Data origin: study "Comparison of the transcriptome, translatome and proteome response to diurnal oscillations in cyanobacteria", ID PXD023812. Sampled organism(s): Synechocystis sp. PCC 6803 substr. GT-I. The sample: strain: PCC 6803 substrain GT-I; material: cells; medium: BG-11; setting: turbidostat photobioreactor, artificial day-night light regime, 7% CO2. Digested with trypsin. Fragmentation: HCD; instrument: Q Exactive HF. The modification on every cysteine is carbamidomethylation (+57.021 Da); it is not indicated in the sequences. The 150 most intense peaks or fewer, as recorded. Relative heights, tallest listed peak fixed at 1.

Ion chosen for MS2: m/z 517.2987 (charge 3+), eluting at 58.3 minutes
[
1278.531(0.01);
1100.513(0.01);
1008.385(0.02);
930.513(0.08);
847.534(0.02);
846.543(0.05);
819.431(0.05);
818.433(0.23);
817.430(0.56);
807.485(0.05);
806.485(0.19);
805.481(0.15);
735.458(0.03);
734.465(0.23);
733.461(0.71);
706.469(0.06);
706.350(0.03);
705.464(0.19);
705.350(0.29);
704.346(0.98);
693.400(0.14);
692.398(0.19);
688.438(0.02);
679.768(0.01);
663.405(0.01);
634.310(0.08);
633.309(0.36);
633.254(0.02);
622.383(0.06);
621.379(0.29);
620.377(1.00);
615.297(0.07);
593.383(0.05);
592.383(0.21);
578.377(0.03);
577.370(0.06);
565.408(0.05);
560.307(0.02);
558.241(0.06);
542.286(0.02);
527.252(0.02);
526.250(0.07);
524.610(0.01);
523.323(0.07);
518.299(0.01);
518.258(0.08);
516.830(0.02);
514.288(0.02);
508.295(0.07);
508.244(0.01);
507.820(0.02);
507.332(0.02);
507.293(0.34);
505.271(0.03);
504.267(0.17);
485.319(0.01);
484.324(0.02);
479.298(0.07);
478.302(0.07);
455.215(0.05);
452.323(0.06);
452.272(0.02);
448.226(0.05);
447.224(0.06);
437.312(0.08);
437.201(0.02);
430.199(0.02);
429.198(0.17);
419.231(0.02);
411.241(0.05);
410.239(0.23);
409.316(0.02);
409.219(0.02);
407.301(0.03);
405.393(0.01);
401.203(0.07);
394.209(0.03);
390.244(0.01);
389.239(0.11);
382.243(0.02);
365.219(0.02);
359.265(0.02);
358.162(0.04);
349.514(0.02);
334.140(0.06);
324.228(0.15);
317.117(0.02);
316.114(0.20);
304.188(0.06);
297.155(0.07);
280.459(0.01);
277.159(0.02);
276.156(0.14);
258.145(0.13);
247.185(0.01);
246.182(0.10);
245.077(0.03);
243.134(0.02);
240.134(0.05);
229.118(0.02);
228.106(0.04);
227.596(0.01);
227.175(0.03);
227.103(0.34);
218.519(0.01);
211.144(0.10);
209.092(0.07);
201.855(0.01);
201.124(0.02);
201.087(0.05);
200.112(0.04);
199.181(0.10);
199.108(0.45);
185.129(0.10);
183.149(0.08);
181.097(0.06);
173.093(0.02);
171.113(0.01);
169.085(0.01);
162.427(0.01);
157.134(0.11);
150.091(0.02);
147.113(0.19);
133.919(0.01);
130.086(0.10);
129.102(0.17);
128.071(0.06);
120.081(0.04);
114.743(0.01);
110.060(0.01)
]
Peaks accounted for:
  147.113 y1 +K
  276.156 y2 +E
  389.239 y3 +I
  504.267 y4 +D
  633.309 y5 +E
  704.346 y6 +A
  817.430 y7 +I
  409.219 y7 2+
  930.513 y8 +I
  297.155 b3 +[-17.0265]-QGK
  394.209 b4 +P
  507.293 b5 +L
  620.377 b6 +L
  733.461 b7 +I
  846.543 b8 +I
  129.102 y1-H2O
  130.086 y1-NH3
  258.145 y2-H2O
  615.297 y5-H2O
  479.298 a5
  592.383 a6
  705.464 a7
  157.134 internal IA-CO
  173.093 internal AE-CO
  183.149 internal PL-CO
  185.129 internal IA
  199.181 internal LL-CO
  201.087 internal AE
  201.124 internal DI-CO
  211.144 internal PL
  227.175 internal LL
  229.118 internal DI
  243.134 internal IE
  245.077 internal ED
  316.114 internal AED
  324.228 internal PLL
  358.162 internal EDI
  429.198 internal IAED
  437.312 internal PLLI
  452.323 internal KPLL
  277.159 y2 isotope
  317.117 internal AED isotope
  390.244 y3 isotope
  430.199 internal IAED isotope
  505.271 y4 isotope
  593.383 a6 isotope
  621.379 b6 isotope
  622.383 b6 2nd isotope
  634.310 y5 isotope
  705.350 y6 isotope
  706.350 y6 2nd isotope
  706.469 a7 isotope
  734.465 b7 isotope
  818.433 y7 isotope
  819.431 y7 2nd isotope
Possible identities:
- [-17.0265]-QGKPLLIIAEDIEK: very strong
Mods: cyclisation to pyroglutamate on the N-terminus
Elemental formula: C71H120N16O22
Calculated monoisotopic mass: 1548.8763 Da
Explained intensity: 69%
Bond coverage: 11 of 13
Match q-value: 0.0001
Protein match: Chaperonin GroEL 1 (groEL1, Q05972)
Residues: 242-255
Precursor neutral mass: 1548.874 Da